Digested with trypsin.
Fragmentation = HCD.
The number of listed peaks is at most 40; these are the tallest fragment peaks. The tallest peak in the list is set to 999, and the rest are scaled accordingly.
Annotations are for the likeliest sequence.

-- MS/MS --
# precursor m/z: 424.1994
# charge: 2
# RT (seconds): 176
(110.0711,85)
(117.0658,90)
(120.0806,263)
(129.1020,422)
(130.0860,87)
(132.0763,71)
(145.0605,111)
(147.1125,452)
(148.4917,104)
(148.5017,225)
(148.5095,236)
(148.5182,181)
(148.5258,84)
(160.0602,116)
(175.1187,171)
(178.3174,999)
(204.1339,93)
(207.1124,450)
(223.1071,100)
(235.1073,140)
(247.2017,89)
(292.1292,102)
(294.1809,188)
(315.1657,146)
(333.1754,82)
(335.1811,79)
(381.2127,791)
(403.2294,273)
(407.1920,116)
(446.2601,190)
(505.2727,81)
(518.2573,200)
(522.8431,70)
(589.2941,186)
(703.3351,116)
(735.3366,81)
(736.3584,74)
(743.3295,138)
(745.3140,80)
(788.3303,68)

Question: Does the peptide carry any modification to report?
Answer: No, nothing to report.

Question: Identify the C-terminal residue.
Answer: Arginine, R.

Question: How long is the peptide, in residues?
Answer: 8 amino acid residues.

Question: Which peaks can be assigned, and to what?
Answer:
175.1187,y1
403.2294,y3
518.2573,y4
589.2941,y5
703.3351,y6
145.0605,b2
743.3295,y7-NH3
117.0658,a2

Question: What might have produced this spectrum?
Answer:
  SGNADLDR (prob. 99%)

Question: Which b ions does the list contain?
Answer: b2.

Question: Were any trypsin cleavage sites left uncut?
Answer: None present.